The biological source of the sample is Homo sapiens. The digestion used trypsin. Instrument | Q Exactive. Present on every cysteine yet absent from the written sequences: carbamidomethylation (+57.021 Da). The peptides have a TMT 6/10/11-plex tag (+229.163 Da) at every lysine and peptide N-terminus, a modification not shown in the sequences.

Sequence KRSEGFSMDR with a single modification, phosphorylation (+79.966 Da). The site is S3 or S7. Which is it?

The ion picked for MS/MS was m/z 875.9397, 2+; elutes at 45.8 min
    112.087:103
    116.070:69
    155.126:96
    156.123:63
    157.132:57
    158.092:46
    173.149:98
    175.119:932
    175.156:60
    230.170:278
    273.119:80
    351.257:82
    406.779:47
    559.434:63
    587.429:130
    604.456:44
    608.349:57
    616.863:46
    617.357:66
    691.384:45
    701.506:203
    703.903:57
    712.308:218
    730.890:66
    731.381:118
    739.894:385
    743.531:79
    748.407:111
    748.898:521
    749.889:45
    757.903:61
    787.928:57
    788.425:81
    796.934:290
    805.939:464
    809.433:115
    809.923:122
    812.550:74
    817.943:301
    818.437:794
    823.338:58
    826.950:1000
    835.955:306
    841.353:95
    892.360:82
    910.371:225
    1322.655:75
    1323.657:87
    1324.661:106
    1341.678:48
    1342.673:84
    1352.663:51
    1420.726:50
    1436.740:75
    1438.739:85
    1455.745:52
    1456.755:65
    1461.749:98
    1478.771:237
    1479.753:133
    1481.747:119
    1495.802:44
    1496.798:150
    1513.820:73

Modified at S3: KRS[Phospho]EGFSMDR. Looking at y(6) at 712.308 and y(7) at 841.353, the match is with S3, not with S7.

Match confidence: 99%
Peak assignments:
| m/z | ion |
|---|---|
| 175.12 | y(1) |
| 712.31 | y(6) |
| 841.35 | y(7) |
| 587.43 | b(1) |
| 743.53 | b(2) |
| 1461.75 | b(8) |
| 158.09 | y(1)-NH3 |
| 273.12 | y(2)-NH3 |
| 823.34 | y(7)-H2O |
| 910.37 | y(8)-H3PO4 |
| 812.55 | b(3)-H3PO4 |
| 616.86 | b(7)-H3PO4²⁺ |
| 1478.77 | b(9)-H3PO4 |
| 739.89 | b(9)-H3PO4²⁺ |
| 559.43 | a(1) |
| 826.95 | precursor-H3PO4²⁺ |
| 112.09 | R-NH3 immonium |
| 230.17 | cleaved tag |